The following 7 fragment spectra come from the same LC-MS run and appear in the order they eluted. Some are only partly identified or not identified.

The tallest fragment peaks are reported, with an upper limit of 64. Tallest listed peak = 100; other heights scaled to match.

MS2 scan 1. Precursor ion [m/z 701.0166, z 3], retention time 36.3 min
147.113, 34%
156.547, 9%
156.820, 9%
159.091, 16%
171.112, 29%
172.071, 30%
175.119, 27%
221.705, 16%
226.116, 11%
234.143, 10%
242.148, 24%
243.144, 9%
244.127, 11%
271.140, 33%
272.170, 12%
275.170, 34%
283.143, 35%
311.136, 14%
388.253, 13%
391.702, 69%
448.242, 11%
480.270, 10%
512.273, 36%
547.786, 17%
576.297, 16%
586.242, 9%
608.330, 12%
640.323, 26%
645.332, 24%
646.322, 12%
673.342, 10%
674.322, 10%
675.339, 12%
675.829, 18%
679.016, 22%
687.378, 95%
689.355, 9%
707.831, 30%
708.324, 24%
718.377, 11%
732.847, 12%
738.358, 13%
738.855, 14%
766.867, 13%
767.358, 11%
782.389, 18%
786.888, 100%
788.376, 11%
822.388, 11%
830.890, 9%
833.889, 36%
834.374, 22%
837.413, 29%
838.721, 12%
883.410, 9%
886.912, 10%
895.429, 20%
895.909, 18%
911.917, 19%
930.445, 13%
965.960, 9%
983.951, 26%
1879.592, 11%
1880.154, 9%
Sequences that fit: {"M(+15.99)REIVHIQAGQCGN(+0.98)QIGTK picked at isotope +1": "50%", "M(+15.99)REIVHIQAGQCGNQ(+0.98)IGTK picked at isotope +1": "15%"}
Fragment matches (top candidate):
147.113: y1
718.377: y7
645.332: b5
782.389: b6
391.702: b6++
448.242: b7++
512.273: b8++
547.786: b9++
576.297: b10++
640.323: b11++

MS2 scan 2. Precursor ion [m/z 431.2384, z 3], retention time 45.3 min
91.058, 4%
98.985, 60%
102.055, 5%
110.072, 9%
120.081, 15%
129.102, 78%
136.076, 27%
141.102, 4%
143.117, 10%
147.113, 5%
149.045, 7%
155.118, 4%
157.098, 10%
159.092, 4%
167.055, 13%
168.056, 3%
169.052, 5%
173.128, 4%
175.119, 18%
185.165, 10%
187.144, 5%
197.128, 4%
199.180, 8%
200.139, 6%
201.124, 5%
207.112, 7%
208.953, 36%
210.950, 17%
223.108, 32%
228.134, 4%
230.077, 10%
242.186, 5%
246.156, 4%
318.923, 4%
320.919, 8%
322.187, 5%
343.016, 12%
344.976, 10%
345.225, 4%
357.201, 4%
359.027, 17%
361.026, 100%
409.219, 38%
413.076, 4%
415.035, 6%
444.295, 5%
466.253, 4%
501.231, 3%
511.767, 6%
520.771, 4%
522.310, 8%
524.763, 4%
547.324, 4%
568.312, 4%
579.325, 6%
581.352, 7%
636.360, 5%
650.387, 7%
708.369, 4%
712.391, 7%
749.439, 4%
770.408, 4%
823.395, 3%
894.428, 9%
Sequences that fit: {"GVLKADEGISFR": "99%"}
Share of listed intensity explained: 29% | Backbone bonds with an ion: 10 of 11
Fragment matches:
175.119: y1
322.187: y2
409.219: y3
522.310: y4
579.325: y5
708.369: y6
823.395: y7
894.428: y8
511.767: y9++
568.312: y10++
157.098: b2
770.408: b8
129.102: a2
242.186: a3
102.055: imm(E)
120.081: imm(F)

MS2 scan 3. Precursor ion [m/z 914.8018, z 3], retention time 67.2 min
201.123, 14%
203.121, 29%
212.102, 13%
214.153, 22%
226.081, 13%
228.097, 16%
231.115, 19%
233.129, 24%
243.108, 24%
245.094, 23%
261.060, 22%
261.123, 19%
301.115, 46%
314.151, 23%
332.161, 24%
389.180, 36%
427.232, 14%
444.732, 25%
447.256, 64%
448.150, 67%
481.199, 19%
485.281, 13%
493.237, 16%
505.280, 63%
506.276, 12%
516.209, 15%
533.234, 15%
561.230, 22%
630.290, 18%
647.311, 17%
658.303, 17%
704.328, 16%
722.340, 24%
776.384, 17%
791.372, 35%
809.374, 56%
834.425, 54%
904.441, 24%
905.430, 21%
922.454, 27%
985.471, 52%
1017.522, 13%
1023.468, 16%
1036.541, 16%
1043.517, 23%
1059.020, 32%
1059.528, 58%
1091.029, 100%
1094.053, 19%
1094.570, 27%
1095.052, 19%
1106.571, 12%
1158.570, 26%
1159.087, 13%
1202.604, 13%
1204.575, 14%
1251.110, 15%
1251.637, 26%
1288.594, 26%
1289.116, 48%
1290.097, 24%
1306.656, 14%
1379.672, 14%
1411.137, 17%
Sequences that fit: {"AINQQTGAFVEISRQLPPNGDPNFK picked at isotope +1": "30%", "AINQQTGAFVEISRQ(+0.98)LPPNGDPNFK": "15%", "AINQQ(+0.98)TGAFVEISRQLPPNGDPNFK": "10%"}
Fragment matches (top candidate):
505.280: y4
791.372: y7
985.471: y9
493.237: y9++
1094.053: y20++
427.232: b4
1158.570: b22-H2O++
1159.087: b22-NH3++

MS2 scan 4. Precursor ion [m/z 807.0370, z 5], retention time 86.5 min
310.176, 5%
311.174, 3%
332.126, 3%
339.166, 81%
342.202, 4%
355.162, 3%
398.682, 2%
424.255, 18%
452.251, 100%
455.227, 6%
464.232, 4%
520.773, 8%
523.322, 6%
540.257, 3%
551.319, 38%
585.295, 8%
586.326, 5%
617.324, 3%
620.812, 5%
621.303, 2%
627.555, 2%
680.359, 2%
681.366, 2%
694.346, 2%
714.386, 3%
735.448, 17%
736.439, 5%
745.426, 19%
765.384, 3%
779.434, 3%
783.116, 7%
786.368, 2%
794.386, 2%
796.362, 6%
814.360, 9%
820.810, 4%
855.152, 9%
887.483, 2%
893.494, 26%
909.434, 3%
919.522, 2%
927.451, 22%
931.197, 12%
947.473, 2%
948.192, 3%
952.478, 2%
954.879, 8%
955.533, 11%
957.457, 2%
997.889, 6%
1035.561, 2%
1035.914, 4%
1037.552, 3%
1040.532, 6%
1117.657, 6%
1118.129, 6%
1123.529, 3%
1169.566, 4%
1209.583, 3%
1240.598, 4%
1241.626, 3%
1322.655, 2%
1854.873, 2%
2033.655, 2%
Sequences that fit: {"KDGNASGTT(-18.01)LLEALDCILPPTRPTDKPLRLPLQDVYK": "10%", "KDGNASGT(-18.01)TLLEALDCILPPTRPTDKPLRLPLQDVYK": "10%", "KDGNAS(-18.01)GTTLLEALDCILPPTRPTDKPLRLPLQDVYK": "10%", "KD(-18.01)GNASGTTLLEALDCILPPTRPTDKPLRLPLQDVYK": "5%"}
Localization is not certain.
Fragment matches (top candidate):
310.176: y2
735.448: y12++
1117.657: y19++
745.426: y19+++
783.116: y20+++
820.810: y21+++
855.152: y22+++
893.494: y23+++
931.197: y24+++
954.879: y25+++
997.889: y26+++
1035.561: y27+++
814.360: b9
927.451: b10
464.232: b10++
1040.532: b11
520.773: b11++
1169.566: b12
585.295: b12++
1240.598: b13
620.812: b13++
786.368: b16++
796.362: b9-H2O
398.682: b9-H2O++
909.434: b10-H2O
455.227: b10-H2O++
332.126: internal LDC

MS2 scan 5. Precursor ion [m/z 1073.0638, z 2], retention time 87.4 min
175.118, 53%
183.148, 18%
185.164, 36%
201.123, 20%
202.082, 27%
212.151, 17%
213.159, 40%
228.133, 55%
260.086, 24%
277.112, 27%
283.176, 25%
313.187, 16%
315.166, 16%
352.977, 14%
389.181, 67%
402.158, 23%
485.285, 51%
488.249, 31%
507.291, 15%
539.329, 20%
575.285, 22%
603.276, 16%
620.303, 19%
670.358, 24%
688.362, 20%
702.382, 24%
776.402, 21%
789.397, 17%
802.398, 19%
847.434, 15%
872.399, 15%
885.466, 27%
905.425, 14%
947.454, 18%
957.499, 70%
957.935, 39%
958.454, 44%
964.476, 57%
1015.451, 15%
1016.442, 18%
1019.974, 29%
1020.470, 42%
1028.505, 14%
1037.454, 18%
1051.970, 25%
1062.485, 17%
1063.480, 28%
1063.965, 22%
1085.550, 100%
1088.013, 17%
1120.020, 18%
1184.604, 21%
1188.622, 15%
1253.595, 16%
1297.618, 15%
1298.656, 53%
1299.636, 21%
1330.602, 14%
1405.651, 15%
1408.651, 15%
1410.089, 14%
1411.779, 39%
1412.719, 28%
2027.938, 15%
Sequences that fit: {"SNFSLAILN(+0.98)VGAPAAGMNAAVR": "75%"}
Fragment matches:
175.118: y1
789.397: y8
957.499: y10
1085.550: y12
1184.604: y13
1299.636: y14
1412.719: y15
202.082: b2
620.303: b6
1188.622: b12
603.276: b6-NH3
228.133: internal VGA

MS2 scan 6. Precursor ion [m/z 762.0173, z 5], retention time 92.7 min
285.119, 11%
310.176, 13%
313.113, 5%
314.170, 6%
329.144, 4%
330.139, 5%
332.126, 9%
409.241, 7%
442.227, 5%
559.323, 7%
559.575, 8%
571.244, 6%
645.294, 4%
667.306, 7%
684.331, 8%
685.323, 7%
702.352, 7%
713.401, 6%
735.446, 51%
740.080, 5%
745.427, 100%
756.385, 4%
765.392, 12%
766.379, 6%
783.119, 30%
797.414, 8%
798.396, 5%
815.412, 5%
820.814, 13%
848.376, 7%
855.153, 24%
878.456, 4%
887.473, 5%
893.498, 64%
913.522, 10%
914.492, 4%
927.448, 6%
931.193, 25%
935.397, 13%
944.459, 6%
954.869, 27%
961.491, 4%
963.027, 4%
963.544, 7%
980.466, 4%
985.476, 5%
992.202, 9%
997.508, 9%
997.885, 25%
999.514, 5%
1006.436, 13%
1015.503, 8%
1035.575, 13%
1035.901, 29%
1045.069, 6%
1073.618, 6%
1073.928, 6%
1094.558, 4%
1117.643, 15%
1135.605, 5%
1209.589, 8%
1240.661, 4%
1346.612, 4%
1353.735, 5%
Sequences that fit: {"GNASGTTLLEALDCILPPTRPTDKPLRLPLQDVYK": "90%"}
Share of listed intensity explained: 72% | Backbone bonds with an ion: 13 of 34
Fragment matches:
310.176: y2
409.241: y3
735.446: y12++
1117.643: y19++
745.427: y19+++
783.119: y20+++
820.814: y21+++
855.153: y22+++
893.498: y23+++
931.193: y24+++
954.869: y25+++
997.885: y26+++
1035.575: y27+++
330.139: b4
702.352: b8
815.412: b9
944.459: b10
1015.503: b11
1346.612: b14
313.113: b4-NH3
571.244: b7-H2O
684.331: b8-H2O
685.323: b8-NH3
797.414: b9-H2O
798.396: b9-NH3
927.448: b10-NH3
997.508: b11-H2O
314.170: internal LEA
332.126: internal LDC
442.227: internal PTDK
1035.901: y27+++ iso1

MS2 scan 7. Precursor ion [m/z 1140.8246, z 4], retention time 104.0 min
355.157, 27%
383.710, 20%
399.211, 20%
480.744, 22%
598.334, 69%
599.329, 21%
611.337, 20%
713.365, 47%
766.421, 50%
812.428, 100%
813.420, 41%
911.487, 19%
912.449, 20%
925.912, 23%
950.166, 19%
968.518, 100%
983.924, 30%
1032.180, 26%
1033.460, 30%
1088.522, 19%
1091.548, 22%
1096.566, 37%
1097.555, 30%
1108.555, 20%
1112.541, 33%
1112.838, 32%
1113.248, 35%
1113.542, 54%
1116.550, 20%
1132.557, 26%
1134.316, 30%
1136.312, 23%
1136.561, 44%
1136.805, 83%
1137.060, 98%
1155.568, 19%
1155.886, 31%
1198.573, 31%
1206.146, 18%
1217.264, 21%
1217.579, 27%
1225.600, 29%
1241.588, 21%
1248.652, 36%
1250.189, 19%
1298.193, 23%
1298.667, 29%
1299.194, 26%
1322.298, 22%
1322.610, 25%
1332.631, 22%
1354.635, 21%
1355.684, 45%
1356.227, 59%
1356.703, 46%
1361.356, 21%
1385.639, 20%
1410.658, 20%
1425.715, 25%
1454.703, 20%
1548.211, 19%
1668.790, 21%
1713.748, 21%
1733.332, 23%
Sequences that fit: {"ISM(+15.99)FCHVEPE(-18.01)QVICVHDVSSIYRVPLLLEEQGVVDYFLR": "10%", "ISM(+15.99)FCHVE(-18.01)PEQVICVHDVSSIYRVPLLLEEQGVVDYFLR": "10%", "IS(-18.01)M(+15.99)FCHVEPEQVICVHDVSSIYRVPLLLEEQGVVDYFLR": "10%"}
Localization is not certain.
Fragment matches (top candidate):
598.334: y4
713.365: y5
812.428: y6
911.487: y7
968.518: y8
1096.566: y9
1225.600: y10
1354.635: y11
1248.652: y21++
1298.193: y22++
1355.684: y23++
1713.748: b15
925.912: b16++
1385.639: b24++
1112.541: b29+++
1155.568: b30+++
1217.264: b32+++
1136.312: precursor-H2O++++
1136.561: precursor-NH3++++
1136.805: precursor-NH3++++ iso1
1137.060: precursor-NH3++++ iso2

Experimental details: Sample: Homo sapiens. Conditions of this sample: strain: HEK293; material: cell lysate; extract: GFP-Trap affinity pull-down. Protease for the digest: trypsin. The peptide ions were fragmented by HCD; the mass spectrometer was Q Exactive HF-X.